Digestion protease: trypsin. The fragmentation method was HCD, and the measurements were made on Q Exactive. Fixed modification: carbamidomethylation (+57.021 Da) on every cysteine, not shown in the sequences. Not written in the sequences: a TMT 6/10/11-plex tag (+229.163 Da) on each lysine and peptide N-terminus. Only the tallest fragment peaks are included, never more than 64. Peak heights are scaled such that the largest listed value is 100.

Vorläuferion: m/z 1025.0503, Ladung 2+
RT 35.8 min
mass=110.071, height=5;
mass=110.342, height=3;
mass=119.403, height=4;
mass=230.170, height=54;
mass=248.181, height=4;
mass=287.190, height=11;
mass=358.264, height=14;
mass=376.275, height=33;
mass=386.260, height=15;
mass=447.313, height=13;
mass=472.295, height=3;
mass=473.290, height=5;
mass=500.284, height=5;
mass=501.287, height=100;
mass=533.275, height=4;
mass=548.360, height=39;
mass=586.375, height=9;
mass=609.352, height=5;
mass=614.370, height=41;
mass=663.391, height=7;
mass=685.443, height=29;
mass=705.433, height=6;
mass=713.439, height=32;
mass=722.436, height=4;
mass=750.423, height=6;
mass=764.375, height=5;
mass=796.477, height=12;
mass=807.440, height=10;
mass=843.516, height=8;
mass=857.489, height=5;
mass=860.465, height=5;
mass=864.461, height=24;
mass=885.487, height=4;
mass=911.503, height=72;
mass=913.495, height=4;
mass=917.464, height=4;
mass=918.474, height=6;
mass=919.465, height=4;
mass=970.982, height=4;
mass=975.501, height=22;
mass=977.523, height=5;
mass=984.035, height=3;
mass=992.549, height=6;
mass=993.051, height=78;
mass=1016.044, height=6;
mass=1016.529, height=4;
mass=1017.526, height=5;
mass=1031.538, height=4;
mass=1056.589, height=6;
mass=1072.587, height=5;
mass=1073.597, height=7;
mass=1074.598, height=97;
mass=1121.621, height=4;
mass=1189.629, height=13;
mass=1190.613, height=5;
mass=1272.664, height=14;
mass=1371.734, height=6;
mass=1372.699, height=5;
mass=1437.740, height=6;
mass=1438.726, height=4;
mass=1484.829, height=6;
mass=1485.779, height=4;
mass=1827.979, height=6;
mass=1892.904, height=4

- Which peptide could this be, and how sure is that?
  GVDIVM[Oxidation]DPLGGSDTAK [0.99]

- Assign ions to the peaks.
  tag ion 230.170 | b1 287.190 | a2 358.264 | y1 376.275 | b2 386.260 | y2 447.313 | a3 473.290 | b3 501.287 | y3 548.360 | a4 586.375 | b4 614.370 | y4 663.391 | a5 685.443 | b5 713.439 | y5 750.423 | b6-64 796.477 | y6 807.440 | y7 864.461 | b7-64 911.503 | b7 975.501 | parent-64(2+) 993.051 | parent-18(2+) 1016.044 | parent-17(2+) 1016.529 | y9-18 1056.589 | y9 1074.598 | y10 1189.629 | y11-64 1272.664 | y12-64 1371.734 | b13-64 1437.740

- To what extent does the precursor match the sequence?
  The deviation from the calculated m/z of 1025.0506 is -0.2 ppm.